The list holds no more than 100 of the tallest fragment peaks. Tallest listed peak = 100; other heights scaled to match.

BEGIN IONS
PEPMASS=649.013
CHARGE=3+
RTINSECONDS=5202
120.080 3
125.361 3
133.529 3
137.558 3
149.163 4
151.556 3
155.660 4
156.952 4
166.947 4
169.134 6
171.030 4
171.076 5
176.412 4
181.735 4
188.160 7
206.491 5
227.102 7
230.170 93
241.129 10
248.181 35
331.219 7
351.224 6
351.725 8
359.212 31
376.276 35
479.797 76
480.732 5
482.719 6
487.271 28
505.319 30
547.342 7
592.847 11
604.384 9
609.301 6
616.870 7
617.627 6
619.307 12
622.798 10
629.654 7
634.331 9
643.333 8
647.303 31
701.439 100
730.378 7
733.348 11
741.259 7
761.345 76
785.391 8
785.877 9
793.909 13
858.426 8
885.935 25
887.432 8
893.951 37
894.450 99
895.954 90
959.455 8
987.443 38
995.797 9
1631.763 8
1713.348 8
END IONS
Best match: (+229.16)-EQC(+57.02)NPETRPVEK(+229.16)
Confidence in the match: 99%
Could also be: -
PTMs: a TMT 6/10/11-plex tag on the N-terminus, carbamidomethylation on C3 and a TMT 6/10/11-plex tag on K12
Molecular formula: C76[13C]8H139N21[15N]2O27S
Calculated mass: 1944.0141 Da
Intensity explained: 56%
Bond coverage: 9 of 11
Source protein: Zinc finger HIT domain-containing protein 3 (ZNHIT3, Q15649)
Residues: 40-51
Protein's organism: Homo sapiens
Neutral mass: 1944.017 Da
Residues whose order the peaks leave open: P5-E6, T7-R8
Annotated peaks:
- y1, 376.276
- y2, 505.319
- y3, 604.384
- y4, 701.439
- y4^2, 351.224
- y6^2, 479.797
- y8^2, 592.847
- y11^2, 793.909
- b1, 359.212
- b2, 487.271
- b3, 647.303
- b4, 761.345
- b6, 987.443
- b8^2, 622.798
- a1, 331.219
- a3, 619.307
- a4, 733.348
- precursor-NH3^3, 643.333
- internal PE, 227.102
- intact tag, 230.170

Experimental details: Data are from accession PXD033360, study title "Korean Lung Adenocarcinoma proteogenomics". Species sampled: Homo sapiens. Conditions of this sample: material: lung tissue; clinical group: never-smoker lung adenocarcinoma without EGFR or ALK alteration; extract: tryptic peptides, high-pH reversed-phase fraction, global proteome; fraction: 16. The proteins underwent trypsin digestion. Instrument and fragmentation method: Q Exactive, HCD.